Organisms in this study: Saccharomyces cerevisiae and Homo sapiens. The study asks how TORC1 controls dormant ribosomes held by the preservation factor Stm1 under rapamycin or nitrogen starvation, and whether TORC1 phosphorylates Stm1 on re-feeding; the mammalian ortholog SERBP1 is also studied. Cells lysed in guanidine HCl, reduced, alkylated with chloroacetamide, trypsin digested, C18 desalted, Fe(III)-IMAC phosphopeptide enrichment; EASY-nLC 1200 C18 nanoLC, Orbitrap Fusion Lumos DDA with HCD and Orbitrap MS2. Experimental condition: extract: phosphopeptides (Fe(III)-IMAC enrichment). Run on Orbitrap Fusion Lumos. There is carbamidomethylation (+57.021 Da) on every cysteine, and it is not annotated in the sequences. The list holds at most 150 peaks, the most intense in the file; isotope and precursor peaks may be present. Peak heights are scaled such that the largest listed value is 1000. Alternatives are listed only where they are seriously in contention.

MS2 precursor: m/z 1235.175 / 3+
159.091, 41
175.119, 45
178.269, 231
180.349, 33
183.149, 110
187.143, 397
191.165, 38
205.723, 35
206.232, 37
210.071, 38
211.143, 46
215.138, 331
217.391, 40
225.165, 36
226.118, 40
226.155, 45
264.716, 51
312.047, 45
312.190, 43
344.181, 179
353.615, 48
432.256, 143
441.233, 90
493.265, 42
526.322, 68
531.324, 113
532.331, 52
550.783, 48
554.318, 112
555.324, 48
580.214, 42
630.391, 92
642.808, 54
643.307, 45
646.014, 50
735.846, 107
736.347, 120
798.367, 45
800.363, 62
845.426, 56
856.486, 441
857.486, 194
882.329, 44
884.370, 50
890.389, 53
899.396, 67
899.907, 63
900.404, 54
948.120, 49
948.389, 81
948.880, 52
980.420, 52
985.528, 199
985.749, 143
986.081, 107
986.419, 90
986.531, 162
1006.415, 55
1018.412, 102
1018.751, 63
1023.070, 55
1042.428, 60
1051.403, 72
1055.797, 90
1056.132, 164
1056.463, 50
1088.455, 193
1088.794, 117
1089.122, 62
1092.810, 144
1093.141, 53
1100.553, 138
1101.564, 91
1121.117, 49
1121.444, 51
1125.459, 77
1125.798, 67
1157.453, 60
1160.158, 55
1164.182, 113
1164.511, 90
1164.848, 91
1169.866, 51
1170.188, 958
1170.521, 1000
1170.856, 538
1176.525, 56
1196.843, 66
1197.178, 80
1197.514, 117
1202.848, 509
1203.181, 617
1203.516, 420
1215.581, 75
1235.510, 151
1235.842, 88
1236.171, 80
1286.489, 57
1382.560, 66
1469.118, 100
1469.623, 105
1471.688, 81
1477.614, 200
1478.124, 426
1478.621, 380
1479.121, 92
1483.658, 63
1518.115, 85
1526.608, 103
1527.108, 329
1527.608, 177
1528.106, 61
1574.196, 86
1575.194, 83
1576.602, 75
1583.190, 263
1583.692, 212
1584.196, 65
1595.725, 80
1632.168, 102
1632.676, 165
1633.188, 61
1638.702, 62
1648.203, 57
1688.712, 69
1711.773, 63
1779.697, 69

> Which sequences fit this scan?
1. TLEPIPKEENAEEDDES(+79.97)EWS(+79.97)DDEPEVVREK (99%)

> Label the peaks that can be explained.
159.091 (immonium W) | 183.149 (int. PI-CO) | 187.143 (a2+) | 211.143 (int. PI) | 215.138 (b2+) | 226.155 (int. PK) | 344.181 (b3+) | 432.256 (y3+) | 441.233 (b4+) | 493.265 (y8++) | 526.322 (a5+) | 531.324 (y4+) | 532.331 (y4+ 13C) | 550.783 (y9++) | 554.318 (b5+) | 555.324 (b5+ 13C) | 630.391 (y5+) | 642.808 (y11-H3PO4++) | 643.307 (y11-H3PO4++ 13C) | 735.846 (y12-H3PO4++) | 736.347 (y12-H3PO4++ 13C) | 798.367 (b14++) | 800.363 (y13-H3PO4++) | 856.486 (y7+) | 857.486 (y7+ 13C) | 948.389 (y15-H3PO4++) | 948.880 (y15-H3PO4++ 13C) | 985.528 (y8+) | 1100.553 (y9+) | 1101.564 (y9+ 13C) | 1215.581 (y10+) | 1526.608 (y25-H3PO4++) | 1527.108 (y25-H3PO4++ 13C) | 1527.608 (y25-H3PO4++ 13C2) | 1528.106 (y25-H3PO4++ 13C3) | 1595.725 (b14+)